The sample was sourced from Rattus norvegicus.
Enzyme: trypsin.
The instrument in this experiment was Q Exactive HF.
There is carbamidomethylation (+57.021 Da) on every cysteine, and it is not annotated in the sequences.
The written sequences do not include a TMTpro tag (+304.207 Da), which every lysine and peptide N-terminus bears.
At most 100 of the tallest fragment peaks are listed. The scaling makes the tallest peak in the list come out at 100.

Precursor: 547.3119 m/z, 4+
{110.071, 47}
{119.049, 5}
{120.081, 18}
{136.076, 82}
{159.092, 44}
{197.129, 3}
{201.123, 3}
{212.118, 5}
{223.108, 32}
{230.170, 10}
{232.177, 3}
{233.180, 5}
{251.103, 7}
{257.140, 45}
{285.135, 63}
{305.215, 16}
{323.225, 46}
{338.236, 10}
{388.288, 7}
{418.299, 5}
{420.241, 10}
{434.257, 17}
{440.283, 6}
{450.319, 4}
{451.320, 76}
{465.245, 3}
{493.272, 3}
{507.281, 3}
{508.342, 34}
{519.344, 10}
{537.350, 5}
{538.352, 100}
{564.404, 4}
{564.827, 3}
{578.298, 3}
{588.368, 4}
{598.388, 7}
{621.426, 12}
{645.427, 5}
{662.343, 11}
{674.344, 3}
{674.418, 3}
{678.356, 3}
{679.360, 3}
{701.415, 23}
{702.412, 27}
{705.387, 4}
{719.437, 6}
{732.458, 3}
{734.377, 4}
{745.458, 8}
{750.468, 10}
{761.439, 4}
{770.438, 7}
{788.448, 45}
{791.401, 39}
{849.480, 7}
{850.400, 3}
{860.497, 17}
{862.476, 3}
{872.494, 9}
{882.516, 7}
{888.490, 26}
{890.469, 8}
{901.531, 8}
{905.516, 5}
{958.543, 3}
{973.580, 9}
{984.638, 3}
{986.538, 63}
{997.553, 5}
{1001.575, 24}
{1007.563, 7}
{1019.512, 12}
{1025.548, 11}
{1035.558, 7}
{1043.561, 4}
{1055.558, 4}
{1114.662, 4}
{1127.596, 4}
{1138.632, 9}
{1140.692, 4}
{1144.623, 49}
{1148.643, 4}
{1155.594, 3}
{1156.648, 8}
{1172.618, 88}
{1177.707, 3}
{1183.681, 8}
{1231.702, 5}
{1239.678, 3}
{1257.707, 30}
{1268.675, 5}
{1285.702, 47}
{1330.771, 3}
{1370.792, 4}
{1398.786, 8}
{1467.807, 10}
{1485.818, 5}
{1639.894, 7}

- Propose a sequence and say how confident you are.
  HFPSVNWLISYSK
P(correct): 99%

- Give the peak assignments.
  110.071 imm H, 120.081 imm F, 136.076 imm Y, 159.092 imm W, 201.123 int IS, 223.108 int SY-CO, 251.103 int SY, 305.215 cleaved tag, 451.320 y1, 538.352 y2, 578.298 b7-NH3²⁺, 701.415 y3, 770.438 y4-H2O, 788.448 y4, 872.494 b5, 901.531 y5, 958.543 a6, 986.538 b6, 1144.623 a7, 1155.594 b7-NH3, 1172.618 b7, 1257.707 a8, 1268.675 b8-NH3, 1285.702 b8, 1370.792 a9, 1398.786 b9, 1467.807 b10-H2O, 1485.818 b10

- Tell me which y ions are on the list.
  y1, y2, y3, y4 and y5.

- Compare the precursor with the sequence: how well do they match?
  The calculated m/z is 547.3118, so the error is +0.2 ppm.